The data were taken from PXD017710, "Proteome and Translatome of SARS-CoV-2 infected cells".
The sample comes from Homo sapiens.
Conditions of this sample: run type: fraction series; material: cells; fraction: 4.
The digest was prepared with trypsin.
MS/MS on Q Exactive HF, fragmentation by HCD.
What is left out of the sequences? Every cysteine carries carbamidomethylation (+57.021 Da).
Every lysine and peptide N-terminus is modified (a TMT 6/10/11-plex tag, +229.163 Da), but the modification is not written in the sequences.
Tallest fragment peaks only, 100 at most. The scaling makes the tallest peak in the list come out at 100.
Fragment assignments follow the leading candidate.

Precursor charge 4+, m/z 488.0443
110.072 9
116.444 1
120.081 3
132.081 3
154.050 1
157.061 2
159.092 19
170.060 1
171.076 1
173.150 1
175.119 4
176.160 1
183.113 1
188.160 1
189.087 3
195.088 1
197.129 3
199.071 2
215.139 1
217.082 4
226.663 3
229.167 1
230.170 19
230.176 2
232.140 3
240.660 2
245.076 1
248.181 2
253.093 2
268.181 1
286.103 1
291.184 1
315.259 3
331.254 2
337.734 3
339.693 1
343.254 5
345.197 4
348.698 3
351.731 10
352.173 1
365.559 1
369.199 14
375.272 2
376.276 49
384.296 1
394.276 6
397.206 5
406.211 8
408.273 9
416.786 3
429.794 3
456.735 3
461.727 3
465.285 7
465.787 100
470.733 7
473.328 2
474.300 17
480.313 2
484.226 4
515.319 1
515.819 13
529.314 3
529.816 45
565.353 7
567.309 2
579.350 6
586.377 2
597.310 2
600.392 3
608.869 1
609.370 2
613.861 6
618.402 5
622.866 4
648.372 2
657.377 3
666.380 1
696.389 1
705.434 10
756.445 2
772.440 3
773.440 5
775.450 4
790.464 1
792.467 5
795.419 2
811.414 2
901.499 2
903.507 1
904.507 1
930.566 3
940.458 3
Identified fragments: {"y1": 376.276, "y3": 618.402, "y4": 705.434, "y5": 792.467, "b1": 345.197, "b2++": 351.731, "b3++": 408.273, "b4": 930.566, "b4++": 465.787, "b5++": 529.816, "b6++": 579.350, "b7++": 622.866, "b8++": 666.380, "y3-H2O": 600.392, "b7-H2O++": 613.861, "b8-H2O++": 657.377, "internal SE-CO": 189.087, "internal SE-H2O": 199.071, "internal SE": 217.082, "internal KLD": 586.377, "intact tag": 230.170}
Putative IDs: {"DKLDQVSSEIK": "high, 99%"}
Formula: C77[13C]12H152N17[15N]3O27; Calculated monoisotopic mass: 1948.1449 Da; Explained intensity: 55%; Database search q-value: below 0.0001; Protein's organism: Homo sapiens; Observed mass: 1948.148 Da; Order not shown by the fragments: E9-I10